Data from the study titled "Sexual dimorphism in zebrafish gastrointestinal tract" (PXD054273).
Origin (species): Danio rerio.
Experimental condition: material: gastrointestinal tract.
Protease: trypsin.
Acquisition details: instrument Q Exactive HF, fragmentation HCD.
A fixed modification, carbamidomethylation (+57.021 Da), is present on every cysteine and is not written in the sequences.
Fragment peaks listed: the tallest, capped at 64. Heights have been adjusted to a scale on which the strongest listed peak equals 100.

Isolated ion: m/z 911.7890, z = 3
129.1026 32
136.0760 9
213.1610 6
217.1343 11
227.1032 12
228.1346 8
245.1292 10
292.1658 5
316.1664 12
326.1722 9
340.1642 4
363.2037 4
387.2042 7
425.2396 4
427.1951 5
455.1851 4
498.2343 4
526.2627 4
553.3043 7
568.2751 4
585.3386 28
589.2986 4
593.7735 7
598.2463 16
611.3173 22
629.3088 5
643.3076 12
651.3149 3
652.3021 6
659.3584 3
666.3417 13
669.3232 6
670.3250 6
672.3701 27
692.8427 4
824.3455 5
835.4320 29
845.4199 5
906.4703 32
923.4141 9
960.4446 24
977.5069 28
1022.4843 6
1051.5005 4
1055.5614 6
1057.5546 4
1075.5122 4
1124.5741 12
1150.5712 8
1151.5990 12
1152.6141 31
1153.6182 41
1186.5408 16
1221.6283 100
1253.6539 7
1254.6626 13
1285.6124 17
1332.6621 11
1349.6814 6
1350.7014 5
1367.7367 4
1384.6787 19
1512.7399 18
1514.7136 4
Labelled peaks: y6 (585.34); y7 (672.37); y8 (835.43); y9 (906.47); y10 (977.51); y11 (1124.57); y12 (1221.63); y12++ (611.32); y13 (1349.68); b3 (363.20); b5 (589.30); b7 (845.42); b8 (960.44); b10 (1186.54); b10++ (593.77); b11 (1285.61); b11++ (643.31); b12 (1384.68); b12++ (692.84); b13 (1512.74); y1-H2O (129.10); y13-NH3 (1332.66); y13-H2O++ (666.34); internal PF-CO (217.13); internal PE (227.10); internal VQ (228.13); internal PF (245.13); internal YK (292.17); internal PFA (316.17); internal PEV (326.17); internal PAGN (340.16); internal PFAA (387.20); internal PEVV (425.24); internal PEQQD (598.25); Imm-Y (136.08)
Peptide candidates:
1. AYKPEQQDPEVVQPFAAYSPAGNVK - confident
Modified residues: none | Elemental formula: C124H185N31O39 | Theoretical neutral mass: 2732.3446 Da | Precursor mass error: +0.2 ppm | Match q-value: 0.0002 | Protein: Aminopeptidase NAALADL1 (naaladl1, A2BGQ8) | Residues: 140-164 | Species: Danio rerio | Observed mass: 2732.345 Da | Residues the ladder does not order: A1-K3, P4-E5, P9-E10, P20-K25